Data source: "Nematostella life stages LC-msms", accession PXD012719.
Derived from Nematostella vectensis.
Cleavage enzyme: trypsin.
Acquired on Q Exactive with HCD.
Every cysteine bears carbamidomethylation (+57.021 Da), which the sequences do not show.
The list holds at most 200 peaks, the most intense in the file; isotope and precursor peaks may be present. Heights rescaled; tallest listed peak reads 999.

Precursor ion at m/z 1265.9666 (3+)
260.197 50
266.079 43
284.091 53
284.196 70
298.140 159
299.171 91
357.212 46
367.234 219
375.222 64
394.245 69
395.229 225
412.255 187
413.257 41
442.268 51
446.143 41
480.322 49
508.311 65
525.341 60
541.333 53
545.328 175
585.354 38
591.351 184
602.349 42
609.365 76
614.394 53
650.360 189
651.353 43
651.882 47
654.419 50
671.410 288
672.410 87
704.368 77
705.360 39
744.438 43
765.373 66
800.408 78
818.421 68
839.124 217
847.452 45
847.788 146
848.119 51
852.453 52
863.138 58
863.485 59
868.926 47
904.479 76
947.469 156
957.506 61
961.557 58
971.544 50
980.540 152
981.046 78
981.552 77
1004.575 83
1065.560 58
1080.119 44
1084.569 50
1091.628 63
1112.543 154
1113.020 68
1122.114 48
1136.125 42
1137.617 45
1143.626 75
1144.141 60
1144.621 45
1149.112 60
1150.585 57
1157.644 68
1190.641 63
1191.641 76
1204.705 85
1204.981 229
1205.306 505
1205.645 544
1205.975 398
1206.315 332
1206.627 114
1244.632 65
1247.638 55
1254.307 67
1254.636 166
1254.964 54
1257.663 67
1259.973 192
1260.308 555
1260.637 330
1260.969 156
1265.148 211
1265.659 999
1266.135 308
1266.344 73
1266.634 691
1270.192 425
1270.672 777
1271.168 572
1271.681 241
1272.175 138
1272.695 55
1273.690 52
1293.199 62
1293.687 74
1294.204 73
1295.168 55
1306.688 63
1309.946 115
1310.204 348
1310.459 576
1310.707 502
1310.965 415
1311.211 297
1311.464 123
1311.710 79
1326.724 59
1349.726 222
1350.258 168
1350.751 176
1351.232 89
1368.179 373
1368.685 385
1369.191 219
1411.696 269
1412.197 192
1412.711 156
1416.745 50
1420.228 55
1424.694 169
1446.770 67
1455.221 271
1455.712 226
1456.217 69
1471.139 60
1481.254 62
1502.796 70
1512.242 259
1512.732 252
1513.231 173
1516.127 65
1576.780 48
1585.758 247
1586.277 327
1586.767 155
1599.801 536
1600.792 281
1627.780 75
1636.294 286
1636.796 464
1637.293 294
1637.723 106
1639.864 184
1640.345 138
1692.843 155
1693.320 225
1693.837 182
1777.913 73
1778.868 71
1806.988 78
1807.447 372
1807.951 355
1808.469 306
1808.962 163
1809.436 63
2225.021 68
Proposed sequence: QIGLLTFNSSPTSLIMQDLHPGEGQAIETGDAVEVK 0.90
Explained intensity: 31% | Bond coverage: 16 of 35 | From protein: peptidylprolyl isomerase (NEMVEDRAFT_v1g245848, A7SKD6) | Measured neutral mass: 3794.878 Da
Annotation:
- 284.20: int IGL
- 299.17: b3
- 357.21: y3-H2O
- 375.22: y3
- 394.25: b4-H2O
- 395.23: b4-NH3
- 412.26: b4
- 413.26: b4 13C
- 508.31: b5-NH3
- 525.34: b5
- 545.33: y5
- 609.37: b6-NH3
- 800.41: y16++
- 818.42: y8
- 868.93: y17++
- 947.47: y9
- 957.51: b9-NH3
- 1112.54: y21++
- 1259.97: precursor-H2O+++
- 1260.31: precursor-NH3+++
- 1260.64: precursor-NH3+++ 13C
- 1260.97: precursor-NH3+++ 13C2
- 1368.18: y26++
- 1368.69: y26++ 13C
- 1369.19: y26++ 13C2
- 1411.70: y27++
- 1412.20: y27++ 13C
- 1416.75: b27-NH3++
- 1455.22: y28++
- 1455.71: y28++ 13C
- 1456.22: y28++ 13C2
- 1481.25: b28-NH3++
- 1512.24: y29++
- 1512.73: y29++ 13C
- 1513.23: y29++ 13C2
- 1576.78: y30-H2O++
- 1585.76: y30++
- 1599.80: y16
- 1600.79: y16 13C
- 1627.78: y31-NH3++
- 1636.29: y31++
- 1636.80: y31++ 13C
- 1637.29: y31++ 13C2
- 1692.84: y32++
- 1777.91: y34++